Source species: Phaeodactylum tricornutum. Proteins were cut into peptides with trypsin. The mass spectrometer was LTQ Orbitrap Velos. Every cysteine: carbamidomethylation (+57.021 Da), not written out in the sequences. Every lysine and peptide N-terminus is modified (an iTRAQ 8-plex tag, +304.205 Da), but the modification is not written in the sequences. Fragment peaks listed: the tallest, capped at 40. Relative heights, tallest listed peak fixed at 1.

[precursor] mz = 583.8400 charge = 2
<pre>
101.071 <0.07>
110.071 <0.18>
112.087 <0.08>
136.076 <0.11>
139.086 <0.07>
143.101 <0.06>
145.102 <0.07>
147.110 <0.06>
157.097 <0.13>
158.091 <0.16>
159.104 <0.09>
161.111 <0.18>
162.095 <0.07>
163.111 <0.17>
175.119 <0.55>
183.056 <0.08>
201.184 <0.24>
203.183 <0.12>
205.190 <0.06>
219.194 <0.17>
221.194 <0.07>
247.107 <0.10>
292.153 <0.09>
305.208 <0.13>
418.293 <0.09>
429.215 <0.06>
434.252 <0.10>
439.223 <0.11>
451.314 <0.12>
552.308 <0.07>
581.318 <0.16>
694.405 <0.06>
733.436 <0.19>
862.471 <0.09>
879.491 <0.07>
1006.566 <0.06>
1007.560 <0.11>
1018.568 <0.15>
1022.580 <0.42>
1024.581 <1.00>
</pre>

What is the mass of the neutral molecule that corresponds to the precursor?
The calculation (m/z − 1.00728) × 2 returns 1165.665 Da.

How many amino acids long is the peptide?
It contains 7 residues.

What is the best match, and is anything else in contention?
EFLQGLR (prob. 99%)

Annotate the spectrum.
175.119 y1, 733.436 y6, 434.252 b1, 581.318 b2, 694.405 b3, 879.491 b5, 158.091 y1-NH3, 862.471 b5-NH3, 101.071 Imm-Q, 112.087 Imm-R-NH3

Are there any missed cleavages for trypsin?
There are none.

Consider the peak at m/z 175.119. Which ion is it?
m/z 175.119 represents y1, namely the last residue (R), charge 1+.